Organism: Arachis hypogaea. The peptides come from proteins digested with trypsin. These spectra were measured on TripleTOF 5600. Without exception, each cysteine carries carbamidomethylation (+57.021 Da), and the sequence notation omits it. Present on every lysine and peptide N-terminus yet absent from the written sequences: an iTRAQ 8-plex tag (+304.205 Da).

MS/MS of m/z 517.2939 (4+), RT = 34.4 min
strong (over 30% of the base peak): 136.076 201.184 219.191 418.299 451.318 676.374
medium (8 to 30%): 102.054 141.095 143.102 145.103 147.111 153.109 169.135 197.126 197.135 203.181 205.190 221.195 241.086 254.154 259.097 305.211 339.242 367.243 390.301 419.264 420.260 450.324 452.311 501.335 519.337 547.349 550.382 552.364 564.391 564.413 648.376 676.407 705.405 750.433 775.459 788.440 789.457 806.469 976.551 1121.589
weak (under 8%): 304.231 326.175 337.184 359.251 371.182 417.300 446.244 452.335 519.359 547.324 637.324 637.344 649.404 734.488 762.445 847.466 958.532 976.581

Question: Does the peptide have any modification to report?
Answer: Modifications to report: none.

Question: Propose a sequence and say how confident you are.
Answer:
  IEELLQEDQNVK - high, 99%

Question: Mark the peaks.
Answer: 102.054 Imm-E | 305.211 intact tag | 390.301 a(1) | 418.299 b(1) | 451.318 y(1) | 519.337 a(2) | 547.349 b(2) | 550.382 y(2) | 648.376 a(3) | 676.374 b(3) | 775.459 y(4)-NH3 | 789.457 b(4)